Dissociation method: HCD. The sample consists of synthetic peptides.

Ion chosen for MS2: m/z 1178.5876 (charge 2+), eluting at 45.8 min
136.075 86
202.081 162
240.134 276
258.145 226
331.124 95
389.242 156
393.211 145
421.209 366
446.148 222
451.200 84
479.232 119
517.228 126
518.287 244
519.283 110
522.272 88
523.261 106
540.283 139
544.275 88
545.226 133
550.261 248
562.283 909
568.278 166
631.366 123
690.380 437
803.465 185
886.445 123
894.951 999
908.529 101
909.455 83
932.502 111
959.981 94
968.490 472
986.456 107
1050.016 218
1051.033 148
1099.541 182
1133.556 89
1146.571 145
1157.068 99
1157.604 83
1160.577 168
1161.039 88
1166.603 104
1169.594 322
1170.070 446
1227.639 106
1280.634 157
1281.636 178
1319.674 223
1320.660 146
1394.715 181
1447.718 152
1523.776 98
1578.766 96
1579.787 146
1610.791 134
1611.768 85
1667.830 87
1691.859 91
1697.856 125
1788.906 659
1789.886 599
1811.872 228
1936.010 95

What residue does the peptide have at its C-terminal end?
K = lysine.

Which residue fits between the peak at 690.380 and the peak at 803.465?
Difference 113.085, in line with leucine or isoleucine (L/I) (residue mass 113.084).

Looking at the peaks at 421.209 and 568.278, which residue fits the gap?
The spacing comes out at 147.069. That corresponds to phenylalanine (F), residue mass 147.068.

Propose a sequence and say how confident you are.
ASVYFPLMQNC[Carbamidomethyl]LEIKPGSSSK
Assignment confidence: 0.99

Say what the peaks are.
ion	m/z
Y immonium	136.075
b3-H2O	240.134
b3	258.145
a4	393.211
b4	421.209
a5	540.283
y6-H2O	544.275
b5-H2O	550.261
y6	562.283
b5	568.278
y7	690.380
y8	803.465
y16-NH3++	886.445
y16++	894.951
b8	909.455
y9	932.502
y17-NH3++	959.981
y17++	968.490
y18++	1050.016
y19++	1099.541
b10-H2O	1133.556
p-H2O++	1169.594
p-NH3++	1170.070
y12	1319.674
y13	1447.718
y14	1578.766
y15	1691.859
y16	1788.906
Likely co-fragmented peptide: SNEDVNSSELDEEYLIELEK, charge 2, m/z 1178.04; its peaks: b2 202.081, b3 331.124, y3 389.242, y4 518.287, y5 631.366, y10 1280.634